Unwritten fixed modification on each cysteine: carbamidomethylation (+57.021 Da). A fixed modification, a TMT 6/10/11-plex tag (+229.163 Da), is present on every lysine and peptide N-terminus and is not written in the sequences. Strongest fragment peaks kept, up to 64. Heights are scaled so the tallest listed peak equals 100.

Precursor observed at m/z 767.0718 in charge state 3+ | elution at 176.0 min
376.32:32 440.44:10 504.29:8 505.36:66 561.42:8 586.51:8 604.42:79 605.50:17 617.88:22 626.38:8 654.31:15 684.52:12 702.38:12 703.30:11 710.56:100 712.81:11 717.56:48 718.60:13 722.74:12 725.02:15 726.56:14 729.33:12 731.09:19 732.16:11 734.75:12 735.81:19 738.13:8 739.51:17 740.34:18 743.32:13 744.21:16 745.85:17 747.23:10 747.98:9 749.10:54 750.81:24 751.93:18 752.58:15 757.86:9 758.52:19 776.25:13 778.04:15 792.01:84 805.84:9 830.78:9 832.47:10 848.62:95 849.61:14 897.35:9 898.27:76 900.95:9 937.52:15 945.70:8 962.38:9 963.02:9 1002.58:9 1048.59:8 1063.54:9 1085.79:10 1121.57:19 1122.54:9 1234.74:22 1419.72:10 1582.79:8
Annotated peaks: 376.32 is y1 +K, 505.36 is y2 +E, 604.42 is y3 +V, 717.56 is y4 +I, 937.52 is y6 +GY, 654.31 is y9^2+ +EIQ, 734.75 is y10^2+ +C, 440.44 is b2 +PI, 832.47 is b6, 1121.57 is b8 +CE, 561.42 is b8^2+, 1234.74 is b9 +I, 617.88 is b9^2+, 1419.72 is b11 +QG, 710.56 is b11^2+, 1582.79 is b12 +Y, 848.62 is b13^2+ +I, 898.27 is b14^2+ +V, 962.38 is b15^2+ +E, 1048.59 is y7-17, 605.50 is y3 M+1, 718.60 is y4 M+1, 1122.54 is b8 M+1
Sequence: PIYDGGCEIQGYIVEK (confident, 99%)
PTMs: only the fixed ones
Formula: C98[13C]8H165N21[15N]2O31S
Theoretical neutral mass: 2298.1972 Da
Mass error: -1.6 ppm
Explained intensity: 53%
Precursor neutral mass: 2298.194 Da
Order not shown by the fragments: P1-I2, Y3-G6

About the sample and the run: This one is from Mus musculus. Digest: trypsin. Spectra were acquired by CID fragmentation; the instrument was Orbitrap Fusion Lumos. Fragment m/z values are accurate only to about 0.5.